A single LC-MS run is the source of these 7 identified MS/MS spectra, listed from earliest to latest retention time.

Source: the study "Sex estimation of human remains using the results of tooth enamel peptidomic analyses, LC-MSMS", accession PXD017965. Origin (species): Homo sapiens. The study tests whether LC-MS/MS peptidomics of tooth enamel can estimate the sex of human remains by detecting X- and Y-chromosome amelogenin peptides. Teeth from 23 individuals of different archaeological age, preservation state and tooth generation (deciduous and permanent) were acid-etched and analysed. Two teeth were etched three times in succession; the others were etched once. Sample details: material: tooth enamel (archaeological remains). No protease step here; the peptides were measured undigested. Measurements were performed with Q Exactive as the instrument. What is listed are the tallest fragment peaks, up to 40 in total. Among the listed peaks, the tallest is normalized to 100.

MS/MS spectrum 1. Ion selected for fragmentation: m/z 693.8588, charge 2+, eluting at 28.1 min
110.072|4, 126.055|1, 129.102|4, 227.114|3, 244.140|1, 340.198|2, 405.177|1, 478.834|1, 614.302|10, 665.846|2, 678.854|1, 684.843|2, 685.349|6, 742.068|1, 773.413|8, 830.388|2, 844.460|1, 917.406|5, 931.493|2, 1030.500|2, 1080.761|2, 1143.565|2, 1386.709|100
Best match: SRLLSTDASHSRG (confidence 0.99)
Organism: Homo sapiens
Order not fixed by the main ion series: S1-R2, T6-D7, H10-G13
Labelled peaks: 1386.709 parent, 614.302 y6, 773.413 b7, 685.349 parent-NH3++, 917.406 y9, 110.072 Imm-H, 227.114 b2-NH3, 684.843 parent-H2O++, 340.198 b3-NH3, 1143.565 y11, 830.388 y8, 931.493 b9, 1030.500 y10, 844.460 b8, 244.140 b2

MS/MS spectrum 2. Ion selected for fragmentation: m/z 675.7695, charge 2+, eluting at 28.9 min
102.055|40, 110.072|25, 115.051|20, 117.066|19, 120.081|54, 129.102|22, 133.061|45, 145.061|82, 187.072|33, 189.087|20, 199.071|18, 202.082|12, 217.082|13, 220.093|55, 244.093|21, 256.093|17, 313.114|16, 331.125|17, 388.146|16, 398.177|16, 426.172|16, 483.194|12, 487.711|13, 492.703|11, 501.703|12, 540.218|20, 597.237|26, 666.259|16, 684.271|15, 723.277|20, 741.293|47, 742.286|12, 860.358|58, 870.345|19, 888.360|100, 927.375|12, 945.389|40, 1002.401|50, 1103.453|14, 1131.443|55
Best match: SGGSHGGGSGFGGESGG (confidence 0.99)
Organism: Homo sapiens
Order not fixed by the main ion series: S1-G2, S4-H5
Labelled peaks: 888.360 b11, 145.061 b2, 1131.443 b14, 220.093 y3, 120.081 Imm-F, 1002.401 b13, 741.293 b10, 133.061 y2, 945.389 b12, 102.055 Imm-E, 187.072 internal-GE, 597.237 b8, 110.072 Imm-H, 244.093 internal-GGE, 540.218 b7, 115.051 y2-H2O, 723.277 b10-H2O, 189.087 internal-ES-CO, 870.345 b11-H2O, 117.066 a2, 199.071 internal-ES-H2O, 331.125 y4-H2O, 426.172 b5, 666.259 b9-H2O, 388.146 y5-H2O, 398.177 a5, 684.271 b9, 1103.453 a14, 217.082 internal-ES, 202.082 b3, 927.375 b12-H2O, 483.194 b6, 501.703 b13++, 492.703 b13-H2O++

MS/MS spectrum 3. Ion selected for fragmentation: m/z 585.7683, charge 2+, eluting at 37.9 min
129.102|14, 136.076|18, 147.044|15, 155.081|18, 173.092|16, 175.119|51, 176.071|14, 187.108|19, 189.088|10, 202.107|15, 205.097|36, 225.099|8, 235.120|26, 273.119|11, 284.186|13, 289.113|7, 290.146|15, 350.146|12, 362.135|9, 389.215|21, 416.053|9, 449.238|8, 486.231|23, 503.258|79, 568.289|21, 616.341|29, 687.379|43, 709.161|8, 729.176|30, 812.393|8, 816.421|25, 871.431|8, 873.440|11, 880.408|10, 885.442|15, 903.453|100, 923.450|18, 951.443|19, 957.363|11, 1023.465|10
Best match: FGGGSRGFGGASGG (confidence 0.90)
Organism: Homo sapiens
Order not fixed by the main ion series: G3-G10, S12-G14
Labelled peaks: 205.097 b2, 951.443 b11, 923.450 a11, 273.119 y4-H2O, 880.408 b10, 1023.465 y13

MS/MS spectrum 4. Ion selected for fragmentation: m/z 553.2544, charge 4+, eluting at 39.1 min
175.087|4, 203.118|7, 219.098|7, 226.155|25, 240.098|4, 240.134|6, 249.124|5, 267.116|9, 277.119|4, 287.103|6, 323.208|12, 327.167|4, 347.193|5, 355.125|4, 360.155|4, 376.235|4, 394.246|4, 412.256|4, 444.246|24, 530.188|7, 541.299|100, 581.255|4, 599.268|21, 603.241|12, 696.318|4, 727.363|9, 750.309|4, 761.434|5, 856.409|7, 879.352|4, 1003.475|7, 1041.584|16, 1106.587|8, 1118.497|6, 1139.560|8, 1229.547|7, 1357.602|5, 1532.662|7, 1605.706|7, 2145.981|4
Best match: M[+15.9949]FEQDFEKPKEEDPPKAE (confidence 0.90)
Organism: Homo sapiens
Order not fixed by the main ion series: M1-K8, P9-D13, A17-E18
Labelled peaks: 541.299 y5, 444.246 y4, 599.268 internal-PKEED, 323.208 internal-PPK, 603.241 b5-CH4SO, 267.116 a2, 1139.560 y10, 219.098 y2, 1605.706 b13-CH4SO, 347.193 y3, 394.246 internal-PPKA, 750.309 b6-CH4SO, 360.155 b3-CH4SO, 879.352 b7-CH4SO, 696.318 internal-PKEEDP

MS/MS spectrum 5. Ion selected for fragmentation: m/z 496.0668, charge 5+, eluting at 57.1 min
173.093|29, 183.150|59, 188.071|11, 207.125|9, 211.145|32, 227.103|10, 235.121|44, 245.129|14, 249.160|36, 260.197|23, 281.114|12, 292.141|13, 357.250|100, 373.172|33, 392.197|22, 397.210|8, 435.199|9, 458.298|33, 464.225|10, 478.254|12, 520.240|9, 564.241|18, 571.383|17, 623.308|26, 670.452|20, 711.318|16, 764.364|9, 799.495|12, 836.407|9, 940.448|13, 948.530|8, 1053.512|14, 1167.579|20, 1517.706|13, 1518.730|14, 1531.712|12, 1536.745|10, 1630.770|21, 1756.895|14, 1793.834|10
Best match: LPPHPGHPGYINFSYEVLTPLK (confidence 0.90)
Organism: Homo sapiens
Order not fixed by the main ion series: L1-P2, P3-Y15, L21-K22
Labelled peaks: 357.250 y3, 183.150 a2, 458.298 y4, 211.145 b2, 623.308 internal-PPHPGH, 260.197 y2, 670.452 y6, 571.383 y5, 292.141 internal-HPG, 799.495 y7

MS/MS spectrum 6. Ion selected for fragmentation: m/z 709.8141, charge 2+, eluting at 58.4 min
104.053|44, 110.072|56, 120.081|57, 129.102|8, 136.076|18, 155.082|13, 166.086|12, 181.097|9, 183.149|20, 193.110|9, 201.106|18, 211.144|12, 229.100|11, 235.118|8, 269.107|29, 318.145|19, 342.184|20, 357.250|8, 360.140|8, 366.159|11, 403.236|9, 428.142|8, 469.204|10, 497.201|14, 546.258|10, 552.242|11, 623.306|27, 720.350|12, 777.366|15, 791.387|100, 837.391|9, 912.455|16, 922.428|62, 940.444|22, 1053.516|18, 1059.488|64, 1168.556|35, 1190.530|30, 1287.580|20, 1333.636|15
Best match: MPMHMPRMPGFS (confidence 0.90)
Organism: Homo sapiens
Order not fixed by the main ion series: P6-S12
Labelled peaks: 791.387 y7, 1059.488 y9, 922.428 y8, 120.081 Imm-F, 110.072 Imm-H, 104.053 Imm-M, 1190.530 y10, 269.107 internal-MH, 1287.580 y11, 201.106 a2, 497.201 b4, 155.082 internal-PG, 229.100 b2, 366.159 internal-PMH, 469.204 a4, 360.140 b3

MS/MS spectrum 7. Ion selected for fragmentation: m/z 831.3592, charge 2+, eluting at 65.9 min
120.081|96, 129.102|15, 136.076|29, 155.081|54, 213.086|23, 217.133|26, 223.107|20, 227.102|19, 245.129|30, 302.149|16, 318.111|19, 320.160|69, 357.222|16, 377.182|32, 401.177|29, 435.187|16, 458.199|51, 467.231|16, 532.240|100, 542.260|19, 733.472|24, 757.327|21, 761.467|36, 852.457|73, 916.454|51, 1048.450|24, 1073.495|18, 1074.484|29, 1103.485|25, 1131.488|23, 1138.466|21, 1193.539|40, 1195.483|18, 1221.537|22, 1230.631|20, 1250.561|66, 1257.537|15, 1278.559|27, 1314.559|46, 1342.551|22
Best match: GREDPMAYGAM[+15.9949]FPGF (confidence 0.90)
Organism: Homo sapiens
Order not fixed by the main ion series: G1-D4, P5-A7, Y8-A10, G14-F15
Labelled peaks: 120.081 Imm-F, 320.160 y3, 458.199 b4, 1314.559 a12, 136.076 Imm-Y, 401.177 internal-RED, 1278.559 b12-CH4SO, 1048.450 b10, 1131.488 b11-CH4SO, 1342.551 b12, 757.327 b7, 223.107 y2, 1195.483 b11, 302.149 y3-H2O, 467.231 y4